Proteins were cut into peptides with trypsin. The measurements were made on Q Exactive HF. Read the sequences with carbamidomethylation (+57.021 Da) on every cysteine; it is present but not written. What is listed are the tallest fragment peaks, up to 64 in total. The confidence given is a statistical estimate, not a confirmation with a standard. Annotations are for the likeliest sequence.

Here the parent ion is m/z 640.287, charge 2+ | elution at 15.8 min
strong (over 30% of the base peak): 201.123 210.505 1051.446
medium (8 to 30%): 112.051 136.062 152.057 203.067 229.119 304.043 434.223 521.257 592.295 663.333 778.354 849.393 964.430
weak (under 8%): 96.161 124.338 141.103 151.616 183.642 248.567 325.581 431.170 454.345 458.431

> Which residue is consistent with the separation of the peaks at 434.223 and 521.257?
The spacing comes out at 87.034. That corresponds to serine (S), residue mass 87.032.

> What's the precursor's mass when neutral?
A neutral mass of 1278.559 Da follows from (m/z − 1.00728) × 2.

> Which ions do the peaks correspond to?
434.223 (y4); 521.257 (y5 +S); 592.295 (y6 +A); 663.333 (y7 +A); 778.354 (y8 +D); 849.393 (y9 +A); 964.430 (y10 +D); 1051.446 (y11 +S); 229.119 (b2 +DI); 431.170 (b4 +SD); 201.123 (a2); 203.067 (int. SD)

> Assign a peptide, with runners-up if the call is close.
1) DISDADAASSAEK, almost certain, 99%

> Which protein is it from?
Vacuolar protein sorting-associated protein 29 (TGME49_252490, A0A125YRI3), residues 191 to 203.

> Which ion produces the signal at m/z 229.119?
Peak at m/z 229.119, assigned b2: the first 2 residues (DI), charge 1+.